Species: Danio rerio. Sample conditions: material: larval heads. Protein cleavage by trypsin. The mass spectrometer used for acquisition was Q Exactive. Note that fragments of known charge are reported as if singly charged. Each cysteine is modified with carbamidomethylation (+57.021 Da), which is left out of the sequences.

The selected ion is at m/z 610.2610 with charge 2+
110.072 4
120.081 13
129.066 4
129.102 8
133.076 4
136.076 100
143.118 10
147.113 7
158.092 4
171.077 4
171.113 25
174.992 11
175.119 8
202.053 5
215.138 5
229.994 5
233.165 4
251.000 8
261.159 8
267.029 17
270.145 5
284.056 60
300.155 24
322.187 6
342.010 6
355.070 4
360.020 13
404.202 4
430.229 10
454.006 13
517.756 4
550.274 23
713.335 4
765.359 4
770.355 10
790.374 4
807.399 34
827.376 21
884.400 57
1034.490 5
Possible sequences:
#1 DGYGGGYGGFGGR (prob. 0.99)
Modifications: none
Elemental formula: C53H70N16O18
Calculated mass: 1218.5054 Da
Precursor mass error: +1.7 ppm
Intensity explained: 43%
Bond coverage: 6 of 12
Observed mass: 1218.507 Da
Order not shown by the fragments: D1-Y3, G8-G12
Peak labels:
110.072 4 ?
120.081 13 Imm-F
129.066 4 ?
129.102 8 ?
133.076 4 ?
136.076 100 Imm-Y
143.118 10 ?
147.113 7 ?
158.092 4 y1-NH3
171.077 4 ?
171.113 25 ?
174.992 11 ?
175.119 8 y1
202.053 5 ?
215.138 5 ?
229.994 5 ?
233.165 4 ?
251.000 8 ?
261.159 8 ?
267.029 17 ?
270.145 5 ?
284.056 60 ?
300.155 24 ?
322.187 6 ?
342.010 6 ?
355.070 4 ?
360.020 13 ?
404.202 4 ?
430.229 10 ?
454.006 13 ?
517.756 4 ?
550.274 23 y6
713.335 4 y7
765.359 4 ?
770.355 10 y8
790.374 4 ?
807.399 34 ?
827.376 21 y9
884.400 57 y10
1034.490 5 ?